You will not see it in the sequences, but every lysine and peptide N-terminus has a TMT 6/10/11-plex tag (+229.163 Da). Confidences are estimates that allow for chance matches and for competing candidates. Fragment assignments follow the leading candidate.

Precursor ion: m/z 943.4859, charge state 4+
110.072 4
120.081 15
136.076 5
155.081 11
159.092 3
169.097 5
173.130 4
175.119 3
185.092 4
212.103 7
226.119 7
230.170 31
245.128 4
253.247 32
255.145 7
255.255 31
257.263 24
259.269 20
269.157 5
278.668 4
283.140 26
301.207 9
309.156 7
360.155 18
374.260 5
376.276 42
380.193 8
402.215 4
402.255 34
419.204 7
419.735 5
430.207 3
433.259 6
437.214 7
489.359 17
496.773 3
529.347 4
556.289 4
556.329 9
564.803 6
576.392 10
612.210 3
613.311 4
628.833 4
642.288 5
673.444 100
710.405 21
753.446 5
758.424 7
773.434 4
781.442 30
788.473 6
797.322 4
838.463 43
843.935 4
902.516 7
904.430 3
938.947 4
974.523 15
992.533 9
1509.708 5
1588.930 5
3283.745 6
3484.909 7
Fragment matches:
376.276  y1 +K
489.359  y2 +I
576.392  y3 +S
673.444  y4 +P
788.473  y5 +D
902.516  y6 +N
301.207  b1 +A
402.255  b2 +T
556.329  b4 +PG
710.405  b6 +PG
781.442  b7 +A
838.463  b8 +G
992.533  b10 +PG
974.523  b10-H2O
374.260  a2
753.446  a7
155.081  int(PG)
169.097  int(PA)
185.092  int(PS)
212.103  int(NP)
226.119  int(PGA)
245.128  int(FP)
283.140  int(PAN)
309.156  int(PGPG)
360.155  int(PFD)
380.193  int(PANP)
430.207  int(FPAN)
437.214  int(PGPGAG)
642.288  int(PANPFD)
120.081  Imm-F
230.170  whole tag
Leading candidate: ATPGPGAGPGPGAGFPANPFDFSAMSGLLNDPSIK - fairly confident
Elemental formula: C165[13C]8H262N40[15N]2O50S; Precursor mass error: -0.9 ppm; Matched intensity: 68%; Bond coverage: 13 of 34; From protein: STI1/HOP DP domain-containing protein (KIW84_056463, A0A9D4X3A9); Protein's organism: Pisum sativum; Order not fixed by the main ion series: P3-G4, P5-G6, P9-G10, P11-L29

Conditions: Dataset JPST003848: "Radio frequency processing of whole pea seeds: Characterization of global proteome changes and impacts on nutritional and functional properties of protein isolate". The sample was taken from Lathyrus oleraceus subsp. oleraceus. Recorded for this sample: material: seed protein isolate. The proteins were cleaved with trypsin. Instrument used: Q Exactive.